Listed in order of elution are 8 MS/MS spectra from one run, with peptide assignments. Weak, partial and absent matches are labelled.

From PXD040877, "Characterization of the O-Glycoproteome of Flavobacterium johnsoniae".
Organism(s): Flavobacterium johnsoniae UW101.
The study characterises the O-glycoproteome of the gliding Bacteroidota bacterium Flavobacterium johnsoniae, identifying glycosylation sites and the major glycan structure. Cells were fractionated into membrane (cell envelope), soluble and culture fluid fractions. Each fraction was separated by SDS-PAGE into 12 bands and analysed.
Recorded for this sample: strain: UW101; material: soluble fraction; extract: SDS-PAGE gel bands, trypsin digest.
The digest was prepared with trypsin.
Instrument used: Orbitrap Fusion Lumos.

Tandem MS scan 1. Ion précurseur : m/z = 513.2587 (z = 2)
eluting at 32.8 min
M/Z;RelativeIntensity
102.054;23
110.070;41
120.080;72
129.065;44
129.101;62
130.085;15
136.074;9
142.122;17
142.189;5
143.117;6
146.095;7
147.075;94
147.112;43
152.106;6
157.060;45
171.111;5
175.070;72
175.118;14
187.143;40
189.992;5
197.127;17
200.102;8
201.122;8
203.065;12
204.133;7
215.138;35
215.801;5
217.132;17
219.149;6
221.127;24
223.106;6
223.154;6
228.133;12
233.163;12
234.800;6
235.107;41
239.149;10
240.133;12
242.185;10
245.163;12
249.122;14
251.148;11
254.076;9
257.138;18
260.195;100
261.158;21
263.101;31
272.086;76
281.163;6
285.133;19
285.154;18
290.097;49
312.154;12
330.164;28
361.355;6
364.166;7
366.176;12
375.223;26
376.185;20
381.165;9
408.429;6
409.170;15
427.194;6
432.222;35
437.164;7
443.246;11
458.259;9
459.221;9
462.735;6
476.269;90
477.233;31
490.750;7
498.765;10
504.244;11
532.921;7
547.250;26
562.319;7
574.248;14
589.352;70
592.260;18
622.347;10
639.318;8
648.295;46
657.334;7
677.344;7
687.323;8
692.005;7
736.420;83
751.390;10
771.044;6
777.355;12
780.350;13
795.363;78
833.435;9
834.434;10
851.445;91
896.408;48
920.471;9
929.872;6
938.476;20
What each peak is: 260.195 (y2), 147.075 (a2), 851.445 (y7), 476.269 (y4), 736.420 (y6), 272.086 (b3-H2O), 120.080 (immonium F), 175.070 (b2), 589.352 (y5), 129.101 (y1-H2O), 290.097 (b3), 157.060 (b2-H2O), 147.112 (y1), 235.107 (DF-CO internal), 187.143 (LT-CO internal), 215.138 (LT internal), 263.101 (DF internal), 477.233 (DFLT internal), 330.164 (LTD internal), 375.223 (y3), 261.158 (FL internal), 376.185 (DFL internal), 938.476 (y8), 197.127 (LT-H2O internal), 130.085 (y1-NH3), 409.170 (a4), 312.154 (LTD-H2O internal), 233.163 (FL-CO internal), 203.065 (SD internal), 443.246 (LTDI internal), 242.185 (y2-H2O), 833.435 (y7-H2O), 920.471 (y8-H2O), 458.259 (y4-H2O), 437.164 (b4)
Assignment: SSDFLTDIK
Confidence: firm, 99%

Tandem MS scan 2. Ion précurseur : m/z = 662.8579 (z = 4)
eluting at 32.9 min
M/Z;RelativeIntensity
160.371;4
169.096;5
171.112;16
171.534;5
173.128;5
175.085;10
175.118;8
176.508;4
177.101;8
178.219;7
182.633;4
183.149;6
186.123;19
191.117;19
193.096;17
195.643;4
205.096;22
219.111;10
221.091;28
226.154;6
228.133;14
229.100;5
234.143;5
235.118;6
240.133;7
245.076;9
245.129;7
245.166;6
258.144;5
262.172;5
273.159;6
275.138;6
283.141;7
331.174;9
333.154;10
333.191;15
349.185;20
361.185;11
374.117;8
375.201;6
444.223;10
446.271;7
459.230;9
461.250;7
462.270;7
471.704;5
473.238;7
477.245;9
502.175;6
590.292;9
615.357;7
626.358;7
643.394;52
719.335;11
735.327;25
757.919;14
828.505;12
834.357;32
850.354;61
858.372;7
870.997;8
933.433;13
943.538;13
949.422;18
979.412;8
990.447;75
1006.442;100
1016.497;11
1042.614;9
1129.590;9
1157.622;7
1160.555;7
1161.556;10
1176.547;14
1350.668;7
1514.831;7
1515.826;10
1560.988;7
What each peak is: no assignments
Assignment: no peptide assigned

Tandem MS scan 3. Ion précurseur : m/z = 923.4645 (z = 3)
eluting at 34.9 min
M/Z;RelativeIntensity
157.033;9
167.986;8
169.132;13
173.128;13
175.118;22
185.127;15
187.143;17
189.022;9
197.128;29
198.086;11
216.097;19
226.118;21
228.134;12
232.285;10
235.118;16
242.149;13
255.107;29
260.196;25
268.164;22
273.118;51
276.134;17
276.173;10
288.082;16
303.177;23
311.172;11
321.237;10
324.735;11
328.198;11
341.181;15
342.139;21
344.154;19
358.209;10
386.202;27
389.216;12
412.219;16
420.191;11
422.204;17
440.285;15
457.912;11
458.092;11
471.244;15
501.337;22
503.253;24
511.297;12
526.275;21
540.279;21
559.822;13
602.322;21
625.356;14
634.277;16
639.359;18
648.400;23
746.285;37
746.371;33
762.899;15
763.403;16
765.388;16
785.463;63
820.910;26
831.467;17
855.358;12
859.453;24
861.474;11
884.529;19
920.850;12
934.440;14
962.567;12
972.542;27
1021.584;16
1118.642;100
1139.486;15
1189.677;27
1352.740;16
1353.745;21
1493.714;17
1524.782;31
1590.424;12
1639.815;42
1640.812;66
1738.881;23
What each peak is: 1118.642 (y9), 1640.812 (y14 iso1), 785.463 (y6), 273.118 (b3), 1639.815 (y14), 746.371 (PHVHFQ internal), 1524.782 (y13), 255.107 (b3-H2O), 1189.677 (y10), 386.202 (b4), 260.196 (y2), 648.400 (y5), 1738.881 (y15), 501.337 (y4), 526.275 (HFQI internal), 540.279 (b6-H2O), 1353.745 (y11 iso1), 884.529 (y7), 187.143 (y3^2), 763.403 (y13^2 iso1), 1352.740 (y11), 1021.584 (y8), 288.082 (N(deam)GD internal), 762.899 (y13^2), 471.244 (PHVH internal), 559.822 (y9^2), 511.297 (y8^2), 389.216 (FQI internal), 358.209 (a4)
Assignment: GSQIATLGNSTVN(deam)GDYAPHVHFQIIK
Confidence: good, 90%

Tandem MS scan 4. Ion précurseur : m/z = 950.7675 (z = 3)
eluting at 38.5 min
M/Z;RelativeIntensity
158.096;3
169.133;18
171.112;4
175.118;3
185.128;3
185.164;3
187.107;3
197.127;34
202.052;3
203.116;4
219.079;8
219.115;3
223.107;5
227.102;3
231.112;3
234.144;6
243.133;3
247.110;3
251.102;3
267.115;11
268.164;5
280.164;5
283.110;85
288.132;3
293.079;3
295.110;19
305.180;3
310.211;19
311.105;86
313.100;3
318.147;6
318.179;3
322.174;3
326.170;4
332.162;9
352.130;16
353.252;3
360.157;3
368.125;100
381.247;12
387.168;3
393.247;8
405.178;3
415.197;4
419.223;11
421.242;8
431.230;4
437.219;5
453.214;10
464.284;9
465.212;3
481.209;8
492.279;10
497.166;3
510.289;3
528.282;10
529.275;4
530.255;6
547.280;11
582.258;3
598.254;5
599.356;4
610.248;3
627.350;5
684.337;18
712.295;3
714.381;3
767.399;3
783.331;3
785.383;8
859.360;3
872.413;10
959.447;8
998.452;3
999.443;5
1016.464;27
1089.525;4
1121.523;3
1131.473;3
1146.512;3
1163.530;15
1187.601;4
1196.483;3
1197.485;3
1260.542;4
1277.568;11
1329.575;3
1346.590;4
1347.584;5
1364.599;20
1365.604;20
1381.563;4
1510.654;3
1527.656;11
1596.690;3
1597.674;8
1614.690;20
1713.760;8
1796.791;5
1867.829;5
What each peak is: 368.125 (b3), 311.105 (b2), 283.110 (a2), 197.127 (PV internal), 1016.464 (y10), 1365.604 (y13 iso1), 1364.599 (y13), 1614.690 (y15), 310.211 (PVI internal), 684.337 (y6), 169.133 (PV-CO internal), 1163.530 (y11), 381.247 (PVIA internal), 547.280 (y5), 1527.656 (y14), 1277.568 (y12), 419.223 (y4), 453.214 (a4), 528.282 (PVIAM(ox) internal), 872.413 (y8), 332.162 (IAM(ox) internal), 1713.760 (y16), 481.209 (b4), 959.447 (y9), 219.079 (AM(ox) internal), 785.383 (y7), 1597.674 (y15-NH3), 530.255 (y5-NH3), 234.144 (y2), 318.147 (AM(ox)V internal), 999.443 (y10-NH3), 1347.584 (y13-NH3), 1867.829 (y18-CH4SO), 223.107 (SY-CO internal), 627.350 (PVIAM(ox)V internal), 1260.542 (y12-NH3), 326.170 (EPV internal), 1346.590 (y13-H2O), 529.275 (y5-H2O), 431.230 (VIAM(ox) internal), 171.112 (GI internal), 1146.512 (y11-NH3), 1510.654 (y14-NH3), 219.115 (M(ox)V-CO internal), 247.110 (M(ox)V internal), 185.128 (IA internal), 405.178 (AM(ox)VS internal), 610.248 (b5), 243.133 (IE internal), 318.179 (FGI internal), 1596.690 (y15-H2O), 998.452 (y10-H2O), 227.102 (EP internal), 187.107 (VS internal), 305.180 (y3), 251.102 (SY internal)
Assignment: M(diox)FGIEPVIAM(ox)VSYSNFGSSTHQNASK
Confidence: fair, 80%

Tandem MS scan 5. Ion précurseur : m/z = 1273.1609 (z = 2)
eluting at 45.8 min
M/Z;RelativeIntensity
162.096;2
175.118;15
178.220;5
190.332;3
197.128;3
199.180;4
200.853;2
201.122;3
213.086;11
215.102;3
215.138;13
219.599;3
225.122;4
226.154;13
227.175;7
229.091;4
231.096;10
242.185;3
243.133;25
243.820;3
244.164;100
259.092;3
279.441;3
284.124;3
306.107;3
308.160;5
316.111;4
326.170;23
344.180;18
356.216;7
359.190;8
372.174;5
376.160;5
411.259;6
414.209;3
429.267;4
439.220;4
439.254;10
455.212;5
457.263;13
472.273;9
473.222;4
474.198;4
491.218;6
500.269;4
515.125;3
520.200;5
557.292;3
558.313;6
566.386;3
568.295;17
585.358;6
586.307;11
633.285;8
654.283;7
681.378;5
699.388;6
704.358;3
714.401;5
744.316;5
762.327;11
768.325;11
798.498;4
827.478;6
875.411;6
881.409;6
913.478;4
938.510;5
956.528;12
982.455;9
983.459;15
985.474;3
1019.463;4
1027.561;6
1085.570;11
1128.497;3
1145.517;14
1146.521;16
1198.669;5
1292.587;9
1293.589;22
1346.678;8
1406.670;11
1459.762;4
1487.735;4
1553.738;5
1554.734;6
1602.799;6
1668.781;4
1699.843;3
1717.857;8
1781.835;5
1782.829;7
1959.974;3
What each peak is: 244.164 (y2), 243.133 (LE internal), 326.170 (b3-H2O), 344.180 (b3), 568.295 (b5-H2O), 215.138 (TI internal), 226.154 (y2-H2O), 457.263 (b4), 956.528 (b8), 1085.570 (b9), 213.086 (b2-H2O), 586.307 (b5), 231.096 (b2), 439.254 (b4-H2O), 472.273 (y4), 1717.857 (b15), 1346.678 (y12), 359.190 (y3), 356.216 (ILE internal), 227.175 (IL internal), 699.388 (b6), 558.313 (a5), 827.478 (b7), 1027.561 (y9), 585.358 (y5), 938.510 (b8-H2O), 681.378 (b6-H2O), 372.174 (EEL internal), 714.401 (y6), 429.267 (a4), 316.111 (DAE internal), 199.180 (IL-CO internal), 225.122 (LE-H2O internal), 500.269 (ELKE internal), 1459.762 (y13), 1959.974 (b17), 197.128 (TI-H2O internal), 1699.843 (b15-H2O), 259.092 (EE internal), 242.185 (LK internal)
Assignment: ETILELKEELGFDAELEIIDPK at M+1
Confidence: firm, 99%

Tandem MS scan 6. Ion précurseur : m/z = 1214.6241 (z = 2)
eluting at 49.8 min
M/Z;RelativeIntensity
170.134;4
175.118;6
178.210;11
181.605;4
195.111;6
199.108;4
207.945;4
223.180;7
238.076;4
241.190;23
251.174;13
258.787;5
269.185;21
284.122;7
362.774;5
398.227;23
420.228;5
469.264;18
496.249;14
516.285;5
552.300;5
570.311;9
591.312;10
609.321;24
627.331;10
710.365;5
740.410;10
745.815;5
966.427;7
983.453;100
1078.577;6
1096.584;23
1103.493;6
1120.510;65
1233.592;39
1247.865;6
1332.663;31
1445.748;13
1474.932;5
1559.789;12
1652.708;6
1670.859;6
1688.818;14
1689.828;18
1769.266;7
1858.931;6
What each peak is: 983.453 (y8), 1120.510 (y9), 1233.592 (y10), 1332.663 (y11), 609.321 (b6-H2O), 241.190 (a2), 398.227 (b3), 1096.584 (b10), 269.185 (b2), 469.264 (b4), 1689.828 (y14 iso1), 496.249 (y4), 1688.818 (y14), 251.174 (b2-H2O), 1445.748 (y12), 1559.789 (y13), 740.410 (b7), 627.331 (b6), 570.311 (b5), 966.427 (y8-NH3), 1858.931 (y16), 1103.493 (y9-NH3), 1078.577 (b10-H2O), 175.118 (y1), 552.300 (b5-H2O)
Assignment: (ac)-LLEATGIENLVIHPFNESFSR
Confidence: good, 85%

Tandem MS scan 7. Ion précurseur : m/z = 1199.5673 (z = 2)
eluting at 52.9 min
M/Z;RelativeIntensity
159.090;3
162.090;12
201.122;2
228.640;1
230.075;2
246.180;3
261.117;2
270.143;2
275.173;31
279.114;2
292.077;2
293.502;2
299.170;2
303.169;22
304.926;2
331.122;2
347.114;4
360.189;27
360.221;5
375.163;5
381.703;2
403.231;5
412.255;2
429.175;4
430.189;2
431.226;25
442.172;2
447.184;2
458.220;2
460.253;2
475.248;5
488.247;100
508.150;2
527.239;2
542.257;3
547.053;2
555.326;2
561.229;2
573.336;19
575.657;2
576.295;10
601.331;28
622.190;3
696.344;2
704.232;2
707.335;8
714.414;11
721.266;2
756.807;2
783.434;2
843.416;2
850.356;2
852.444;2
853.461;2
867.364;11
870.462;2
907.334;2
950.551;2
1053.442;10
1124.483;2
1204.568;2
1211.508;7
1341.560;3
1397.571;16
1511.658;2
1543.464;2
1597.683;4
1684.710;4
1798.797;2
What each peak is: 488.247 (b5), 275.173 (a2), 601.331 (b6), 360.189 (b3), 431.226 (b4), 303.169 (b2), 573.336 (a6), 1397.571 (y12), 867.364 (y7), 714.414 (b7), 1053.442 (y8), 576.295 (y5), 707.335 (y6), 1211.508 (y10), 475.248 (y4), 360.221 (y3), 403.231 (a4), 347.114 (WC(cam) internal), 1684.710 (y15), 1597.683 (y14), 159.090 (immonium W), 246.180 (y2), 1124.483 (y9), 460.253 (a5), 783.434 (b8-H2O), 870.462 (b9-H2O), 201.122 (LS internal), 508.150 (C(cam)MTD internal), 430.189 (TDNV internal), 299.170 (GAGL internal), 331.122 (TDN internal), 458.220 (y4-NH3), 230.075 (DN internal), 292.077 (C(cam)M internal)
Assignment: (+26)-IYGAGLLSSIGESAWC(cam)MTDNVK
Confidence: good, 90%

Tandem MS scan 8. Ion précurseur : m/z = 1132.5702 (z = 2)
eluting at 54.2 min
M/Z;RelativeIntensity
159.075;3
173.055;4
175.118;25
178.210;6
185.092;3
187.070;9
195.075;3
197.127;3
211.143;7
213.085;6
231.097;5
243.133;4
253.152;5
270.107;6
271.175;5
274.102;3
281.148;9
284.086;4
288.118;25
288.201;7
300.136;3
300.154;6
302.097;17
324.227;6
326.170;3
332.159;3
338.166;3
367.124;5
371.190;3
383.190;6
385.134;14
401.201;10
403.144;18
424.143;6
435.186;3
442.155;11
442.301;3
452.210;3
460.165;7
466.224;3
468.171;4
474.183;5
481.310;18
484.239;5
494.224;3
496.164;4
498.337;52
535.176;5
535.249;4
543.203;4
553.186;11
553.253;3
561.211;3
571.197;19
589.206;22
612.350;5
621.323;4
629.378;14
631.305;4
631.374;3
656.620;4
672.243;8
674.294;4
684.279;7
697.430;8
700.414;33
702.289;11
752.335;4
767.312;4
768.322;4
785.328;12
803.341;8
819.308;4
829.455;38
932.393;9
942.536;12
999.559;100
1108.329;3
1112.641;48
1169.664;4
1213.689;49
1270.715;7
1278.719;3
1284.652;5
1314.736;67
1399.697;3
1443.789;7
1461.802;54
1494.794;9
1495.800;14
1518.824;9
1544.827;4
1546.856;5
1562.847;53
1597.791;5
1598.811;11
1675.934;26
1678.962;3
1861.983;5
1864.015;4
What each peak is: 999.559 (y9), 1314.736 (y12), 1461.802 (y13), 1562.847 (y14), 498.337 (y4), 1213.689 (y11), 1112.641 (y10), 829.455 (y7), 700.414 (y6), 1675.934 (y15), 175.118 (y1), 288.118 (GET internal), 589.206 (b6), 571.197 (b6-H2O), 481.310 (y4-NH3), 403.144 (b4), 302.097 (b3), 629.378 (y5), 385.134 (b4-H2O), 942.536 (y8), 785.328 (b8-H2O), 702.289 (b7), 442.155 (b5-H2O), 401.201 (TGEL internal), 932.393 (b9-H2O), 187.070 (GE internal), 803.341 (b8), 684.279 (b7-H2O), 288.201 (y2), 1443.789 (y13-H2O), 211.143 (PL internal), 460.165 (b5), 324.227 (PLL internal), 270.107 (GET-H2O internal), 213.085 (ET-H2O internal), 300.154 (GEL internal), 271.175 (y2-NH3), 1861.983 (y17), 231.097 (ET internal), 612.350 (y5-NH3), 284.086 (b3-H2O), 173.055 (b2), 1544.827 (y14-H2O), 243.133 (EL internal), 674.294 (a7), 159.075 (TG internal), 371.190 (GIEA internal), 561.211 (a6), 300.136 (AMP internal), 274.102 (a3)
Assignment: N(deam)GETGELTFTTLGIEAMPLLR
Confidence: firm, 99%